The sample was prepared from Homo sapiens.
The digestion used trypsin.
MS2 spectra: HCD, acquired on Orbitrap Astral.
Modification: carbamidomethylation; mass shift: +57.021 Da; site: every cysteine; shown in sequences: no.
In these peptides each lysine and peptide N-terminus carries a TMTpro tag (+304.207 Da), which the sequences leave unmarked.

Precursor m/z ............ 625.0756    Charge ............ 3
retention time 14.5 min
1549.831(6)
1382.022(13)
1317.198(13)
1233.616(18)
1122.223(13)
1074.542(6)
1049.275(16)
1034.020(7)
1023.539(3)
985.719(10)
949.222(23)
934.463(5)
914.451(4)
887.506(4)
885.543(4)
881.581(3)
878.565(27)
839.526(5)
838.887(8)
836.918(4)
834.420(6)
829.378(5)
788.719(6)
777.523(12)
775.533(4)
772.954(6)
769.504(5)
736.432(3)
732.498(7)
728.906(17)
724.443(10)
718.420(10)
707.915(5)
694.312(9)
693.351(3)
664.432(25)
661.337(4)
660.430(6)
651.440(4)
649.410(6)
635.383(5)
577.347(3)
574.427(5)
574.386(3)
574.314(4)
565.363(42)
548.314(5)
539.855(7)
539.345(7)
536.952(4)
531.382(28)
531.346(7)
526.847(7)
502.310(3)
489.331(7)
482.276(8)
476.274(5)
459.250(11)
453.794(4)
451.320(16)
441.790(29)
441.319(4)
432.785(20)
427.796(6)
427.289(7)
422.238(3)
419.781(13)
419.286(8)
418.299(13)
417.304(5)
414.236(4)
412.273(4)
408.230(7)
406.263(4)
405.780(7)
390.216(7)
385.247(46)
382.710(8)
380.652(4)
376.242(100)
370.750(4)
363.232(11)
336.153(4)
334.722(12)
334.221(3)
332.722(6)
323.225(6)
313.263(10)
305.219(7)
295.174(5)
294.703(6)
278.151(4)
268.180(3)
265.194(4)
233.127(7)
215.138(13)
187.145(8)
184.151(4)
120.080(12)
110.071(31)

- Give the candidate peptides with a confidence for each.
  {"ILHTLLTLVNK": "confident"}

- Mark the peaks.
  110.071 immonium H, 187.145 internal-TL-CO, 215.138 internal-TL, 332.722 y3++, 334.722 b3++, 376.242 b4-H2O++, 385.247 b4++, 418.299 b1+, 427.289 internal-LTLV, 432.785 b5-H2O++, 441.790 b5++, 451.320 y1+, 489.331 b6-H2O++, 531.382 b2+, 539.855 b7-H2O++, 565.363 y2+, 664.432 y3+, 777.523 y4+, 878.565 y5+

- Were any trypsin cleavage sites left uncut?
  No, none.

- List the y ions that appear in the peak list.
  y1, y2, y3, y4 and y5.